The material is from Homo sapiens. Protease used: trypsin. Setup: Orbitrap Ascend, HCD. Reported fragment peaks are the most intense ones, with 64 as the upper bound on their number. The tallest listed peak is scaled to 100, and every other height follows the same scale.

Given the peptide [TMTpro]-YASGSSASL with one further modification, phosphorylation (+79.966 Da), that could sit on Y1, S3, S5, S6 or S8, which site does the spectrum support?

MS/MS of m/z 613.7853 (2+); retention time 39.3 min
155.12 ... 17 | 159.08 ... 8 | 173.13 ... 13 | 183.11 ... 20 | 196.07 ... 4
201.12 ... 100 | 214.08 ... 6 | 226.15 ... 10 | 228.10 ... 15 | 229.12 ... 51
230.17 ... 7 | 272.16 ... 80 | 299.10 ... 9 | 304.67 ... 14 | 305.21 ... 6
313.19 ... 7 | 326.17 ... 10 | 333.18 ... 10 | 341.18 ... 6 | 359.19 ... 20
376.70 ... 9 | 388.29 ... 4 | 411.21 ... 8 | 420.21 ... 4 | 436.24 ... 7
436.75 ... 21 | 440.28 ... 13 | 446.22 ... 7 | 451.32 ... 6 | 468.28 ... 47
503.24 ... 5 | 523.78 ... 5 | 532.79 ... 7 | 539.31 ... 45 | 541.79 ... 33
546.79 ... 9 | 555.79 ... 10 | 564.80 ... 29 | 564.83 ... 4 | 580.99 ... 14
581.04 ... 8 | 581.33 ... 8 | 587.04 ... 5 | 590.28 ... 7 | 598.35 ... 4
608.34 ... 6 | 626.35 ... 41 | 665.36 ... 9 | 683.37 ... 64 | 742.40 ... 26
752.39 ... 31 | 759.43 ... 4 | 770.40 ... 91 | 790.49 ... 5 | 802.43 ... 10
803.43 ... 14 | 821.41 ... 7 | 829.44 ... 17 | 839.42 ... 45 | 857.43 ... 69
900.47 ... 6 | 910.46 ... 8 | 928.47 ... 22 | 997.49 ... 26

What is seen for y_2 at 299.10, b_6 at 857.43 and b_7 at 928.47 fits S8 and does not fit S6. The observation of b_5 at 770.40, b_6 at 857.43 and b_7 at 928.47 is consistent with S8 and inconsistent with S5. Placement on S8 fits b_4 at 683.37, b_5 at 770.40 and b_6 at 857.43; placement on S3 does not. Modification site S8, peptide [TMTpro]-YASGSSAS[Phospho]L.

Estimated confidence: very strong, 99%
Marked peaks:
y_2-H3PO4: 201.12
b_5: 770.40
y_3-H3PO4: 272.16
b_6: 857.43
b_4: 683.37
b_1: 468.28
b_2: 539.31
b_6-H2O: 839.42
b_3: 626.35
b_5-H2O: 752.39
p-H3PO4^2: 564.80
a_5: 742.40
b_8-H3PO4: 997.49
b_7: 928.47
y_4-H3PO4: 359.19
a_6: 829.44
a_1: 440.28
y_2: 299.10
b_4-H2O: 665.36
internal AS: 159.08
b_7-H2O: 910.46
y_7-H3PO4: 590.28
y_5-H3PO4: 446.22
tag ion: 305.21
a_7: 900.47
b_3-H2O: 608.34
y_6-H3PO4: 503.24
a_3: 598.35